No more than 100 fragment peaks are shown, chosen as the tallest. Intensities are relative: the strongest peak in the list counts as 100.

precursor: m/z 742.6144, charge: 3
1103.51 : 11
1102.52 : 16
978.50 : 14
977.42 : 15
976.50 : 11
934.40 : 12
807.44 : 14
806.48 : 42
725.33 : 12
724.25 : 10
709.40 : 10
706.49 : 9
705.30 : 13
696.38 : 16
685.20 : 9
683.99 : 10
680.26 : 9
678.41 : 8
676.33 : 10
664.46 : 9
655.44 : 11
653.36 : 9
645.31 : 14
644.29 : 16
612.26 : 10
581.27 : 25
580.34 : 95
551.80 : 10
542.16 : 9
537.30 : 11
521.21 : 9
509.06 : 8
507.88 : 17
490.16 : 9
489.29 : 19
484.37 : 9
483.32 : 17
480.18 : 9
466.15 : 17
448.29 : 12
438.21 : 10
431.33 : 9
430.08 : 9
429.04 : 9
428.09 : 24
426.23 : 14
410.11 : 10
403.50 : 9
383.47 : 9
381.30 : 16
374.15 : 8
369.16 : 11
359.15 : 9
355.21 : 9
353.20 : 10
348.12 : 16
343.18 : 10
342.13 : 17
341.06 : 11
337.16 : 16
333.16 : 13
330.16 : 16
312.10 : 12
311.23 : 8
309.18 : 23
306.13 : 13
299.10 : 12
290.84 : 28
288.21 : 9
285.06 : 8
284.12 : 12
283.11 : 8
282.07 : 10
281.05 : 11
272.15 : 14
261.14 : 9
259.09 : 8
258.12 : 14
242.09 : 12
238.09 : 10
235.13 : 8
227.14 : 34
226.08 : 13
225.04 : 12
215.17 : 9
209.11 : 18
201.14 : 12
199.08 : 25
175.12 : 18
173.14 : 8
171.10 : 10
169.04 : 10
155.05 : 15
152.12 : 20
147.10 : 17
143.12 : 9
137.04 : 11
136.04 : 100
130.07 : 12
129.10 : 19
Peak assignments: 175.12 = y1 +R | 272.15 = y2 +P | 426.23 = y4 +PG | 483.32 = y5 +G | 580.34 = y6 +P | 709.40 = y7 +E | 806.48 = y8 +P | 1102.52 = y10 +S(ph)E | 551.80 = y10 2+ | 227.14 = b2 +EP | 284.12 = b3 +G | 355.21 = b4 +A | 311.23 = y3-H2O | 209.11 = b2-H2O | 337.16 = b4-H2O | 537.30 = b6-H2O | 581.27 = y6 isotope | 807.44 = y8 isotope | 1103.51 = y10 isotope
Proposed peptide: EPGAEAES(ph)GSES(ph)EPEPGPGPR
Chance of being right: 0.50
Close rivals: EPGAEAESGS(ph)ES(ph)EPEPGPGPR, 0.40; EPGAEAES(ph)GS(ph)ESEPEPGPGPR, 0.10
Same sequence; the site is what is uncertain.
Observed mass: 2224.821 Da

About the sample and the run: Material from Mus musculus was analysed. MS/MS acquired on Orbitrap Fusion Lumos. Fragment m/z values are accurate only to about 0.5.